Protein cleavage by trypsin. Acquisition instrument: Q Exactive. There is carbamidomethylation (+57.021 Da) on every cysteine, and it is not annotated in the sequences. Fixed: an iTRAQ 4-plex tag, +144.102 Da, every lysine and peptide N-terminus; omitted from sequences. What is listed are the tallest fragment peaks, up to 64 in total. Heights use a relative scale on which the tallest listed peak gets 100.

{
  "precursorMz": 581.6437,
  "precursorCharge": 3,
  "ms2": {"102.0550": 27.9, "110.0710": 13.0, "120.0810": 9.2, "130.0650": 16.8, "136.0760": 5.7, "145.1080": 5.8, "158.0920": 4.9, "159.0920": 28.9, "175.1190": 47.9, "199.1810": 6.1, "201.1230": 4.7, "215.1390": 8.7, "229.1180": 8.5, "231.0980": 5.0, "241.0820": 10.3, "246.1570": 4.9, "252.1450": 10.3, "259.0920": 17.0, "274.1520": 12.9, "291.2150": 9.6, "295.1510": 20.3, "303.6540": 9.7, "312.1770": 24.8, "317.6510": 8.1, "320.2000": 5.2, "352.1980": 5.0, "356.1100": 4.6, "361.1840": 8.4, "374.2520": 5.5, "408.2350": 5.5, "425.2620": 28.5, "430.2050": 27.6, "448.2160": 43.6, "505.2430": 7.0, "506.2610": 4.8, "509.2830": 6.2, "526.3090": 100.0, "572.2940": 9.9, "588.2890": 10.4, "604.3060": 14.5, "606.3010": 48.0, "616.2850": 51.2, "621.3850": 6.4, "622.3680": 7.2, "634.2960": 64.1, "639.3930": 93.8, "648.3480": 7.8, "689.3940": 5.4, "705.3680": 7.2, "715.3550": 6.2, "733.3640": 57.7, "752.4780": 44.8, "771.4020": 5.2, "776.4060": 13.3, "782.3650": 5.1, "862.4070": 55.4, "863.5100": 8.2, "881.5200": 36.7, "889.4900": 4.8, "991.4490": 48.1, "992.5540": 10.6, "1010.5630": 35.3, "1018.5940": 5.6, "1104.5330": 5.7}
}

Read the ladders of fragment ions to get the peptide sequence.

Since the precursor at m/z 581.6437 has charge 3+, its neutral mass is 1741.909 Da.

y series (read from the C-terminus; start 19.018, water plus a proton):
y1 175.1190: +156.1012 = R
y2 312.1770: +137.0580 = H
y3 425.2620: +113.0850 = L/I
y4 526.3090: +101.0470 = T
y5 639.3930: +113.0840 = L/I
y6 752.4780: +113.0850 = L/I
y7 881.5200: +129.0420 = E
y8 1010.5630: +129.0430 = E
Going from the last y ion to the whole peptide (MH+): 732.35 = a gap that this step does not resolve

b series (read from the N-terminus; start 1.007, a proton):
b1 274.1520: +273.1447 = E with the terminal +144.10
b2 361.1840: +87.0320 = S
b3 448.2160: +87.0320 = S
b4 634.2960: +186.0800 = W
b5 733.3640: +99.0680 = V
b6 862.4070: +129.0430 = E
b7 991.4490: +129.0420 = E
b8 1104.5330: +113.0840 = L/I

The matched peptide reads ESSWVEELLTLHR and has a calculated mass of 1741.912 Da. The ladders do not distinguish L from I.

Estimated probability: 99%
Labelled peaks: 102.0550 = imm(E); 110.0710 = imm(H); 145.1080 = intact tag; 158.0920 = y1-NH3; 159.0920 = imm(W); 175.1190 = y1; 201.1230 = VE-CO internal; 215.1390 = LT internal; 229.1180 = VE internal; 231.0980 = EE-CO internal; 241.0820 = EE-H2O internal; 246.1570 = a1; 259.0920 = EE internal; 274.1520 = b1; 295.1510 = y2-NH3; 312.1770 = y2; 320.2000 = y5^2+; 352.1980 = TLH internal; 361.1840 = b2; 408.2350 = y3-NH3; 425.2620 = y3; 430.2050 = b3-H2O; 448.2160 = b3; 509.2830 = y4-NH3; 526.3090 = y4; 606.3010 = a4; 616.2850 = b4-H2O; 621.3850 = y5-H2O; 622.3680 = y5-NH3; 634.2960 = b4; 639.3930 = y5; 705.3680 = a5; 715.3550 = b5-H2O; 733.3640 = b5; 752.4780 = y6; 862.4070 = b6; 863.5100 = y7-H2O; 881.5200 = y7; 991.4490 = b7; 992.5540 = y8-H2O; 1010.5630 = y8; 1104.5330 = b8